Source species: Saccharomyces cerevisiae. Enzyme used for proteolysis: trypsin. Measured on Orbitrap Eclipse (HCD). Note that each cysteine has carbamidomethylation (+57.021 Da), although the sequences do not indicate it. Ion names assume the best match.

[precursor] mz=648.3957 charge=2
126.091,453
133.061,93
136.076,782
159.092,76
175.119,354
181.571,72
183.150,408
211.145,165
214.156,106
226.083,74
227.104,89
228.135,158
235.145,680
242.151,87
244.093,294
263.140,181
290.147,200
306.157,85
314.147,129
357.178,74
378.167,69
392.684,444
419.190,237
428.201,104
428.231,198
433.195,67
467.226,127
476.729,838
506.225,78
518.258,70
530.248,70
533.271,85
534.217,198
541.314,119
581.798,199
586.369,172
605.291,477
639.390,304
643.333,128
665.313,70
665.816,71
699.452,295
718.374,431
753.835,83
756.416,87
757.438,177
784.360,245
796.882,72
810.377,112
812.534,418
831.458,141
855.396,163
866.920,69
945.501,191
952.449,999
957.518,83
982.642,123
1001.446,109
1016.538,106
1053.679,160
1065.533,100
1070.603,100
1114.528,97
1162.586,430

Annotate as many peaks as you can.
m/z 126.091: imm K(ac)-NH3
m/z 175.119: y1
m/z 226.083: b2-NH3
m/z 314.147: b3
m/z 467.226: b4-NH3
m/z 586.369: y5
m/z 639.390: precursor-H2O^2
m/z 699.452: y6
m/z 812.534: y7
m/z 982.642: y8
m/z 1053.679: y9

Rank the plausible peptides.
QNAK(+42.01)LLANLIR, 99%
Probably mixed in: YVDQLNEDPHTHGIIVQLPLPAHLDEDR/5 at m/z 647.73, with b2 263.140, y2 290.147, b3 378.167, y3 419.190, b4 506.225, y4 534.217, y6 784.360, y7 855.396, y8 952.449, y9 1065.533, y10 1162.586